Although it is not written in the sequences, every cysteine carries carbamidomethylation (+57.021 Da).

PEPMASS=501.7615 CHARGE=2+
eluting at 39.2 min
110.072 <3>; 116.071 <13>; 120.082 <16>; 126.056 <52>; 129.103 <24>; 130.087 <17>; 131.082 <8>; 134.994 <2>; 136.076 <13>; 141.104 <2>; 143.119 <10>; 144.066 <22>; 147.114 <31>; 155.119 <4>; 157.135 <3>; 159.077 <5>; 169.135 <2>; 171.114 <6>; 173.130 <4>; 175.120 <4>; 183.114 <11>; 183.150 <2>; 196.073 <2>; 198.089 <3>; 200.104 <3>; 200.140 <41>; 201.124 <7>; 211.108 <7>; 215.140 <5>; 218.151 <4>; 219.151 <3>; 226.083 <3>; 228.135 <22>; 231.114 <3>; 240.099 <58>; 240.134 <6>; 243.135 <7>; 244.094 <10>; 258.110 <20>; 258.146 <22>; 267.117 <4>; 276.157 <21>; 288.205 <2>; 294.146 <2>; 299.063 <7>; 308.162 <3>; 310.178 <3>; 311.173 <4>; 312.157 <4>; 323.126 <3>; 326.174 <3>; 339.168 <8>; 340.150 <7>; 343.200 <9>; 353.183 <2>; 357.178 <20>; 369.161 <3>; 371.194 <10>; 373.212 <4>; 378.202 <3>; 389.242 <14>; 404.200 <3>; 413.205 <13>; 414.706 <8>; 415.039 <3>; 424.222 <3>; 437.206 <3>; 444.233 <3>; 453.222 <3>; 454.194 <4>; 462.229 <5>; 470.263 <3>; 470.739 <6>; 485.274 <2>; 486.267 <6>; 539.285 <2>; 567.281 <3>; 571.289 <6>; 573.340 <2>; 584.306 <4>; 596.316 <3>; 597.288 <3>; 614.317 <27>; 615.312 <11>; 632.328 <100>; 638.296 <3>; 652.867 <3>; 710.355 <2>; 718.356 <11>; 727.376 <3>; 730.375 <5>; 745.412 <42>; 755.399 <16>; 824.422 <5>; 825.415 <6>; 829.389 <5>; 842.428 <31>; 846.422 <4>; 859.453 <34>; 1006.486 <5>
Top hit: (+42.01)-TNLENLEK
Certainty: 0.99
Calculated mass: 1001.5029 Da
Matched intensity: 61%
Protein match: V-type proton ATPase subunit C 2 (ATP6V1C2, Q8NEY4)
Precursor neutral mass: 1001.508 Da
Order not fixed by the main ion series: E4-N5
Fragment ions:
y1: 147.11
y2: 276.16
y3: 389.24
y5: 632.33
y6: 745.41
y6^2: 373.21
y7: 859.45
b1: 144.07
b2: 258.11
b3: 371.19
y1-H2O: 129.10
y1-NH3: 130.09
y2-H2O: 258.15
y4-H2O: 485.27
y5-H2O: 614.32
y7-NH3: 842.43
b2-H2O: 240.10
b3-H2O: 353.18
a1: 116.07
a3: 343.20
internal-NL-CO: 200.14
internal-LE-CO: 215.14
internal-EN-H2O: 226.08
internal-NL: 228.14
internal-LE: 243.14
internal-EN: 244.09
internal-NLE-H2O: 339.17
internal-NLE: 357.18
internal-LENL: 470.26

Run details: The sample was sourced from Homo sapiens. Protein digestion was performed with trypsin. Fragmentation = HCD.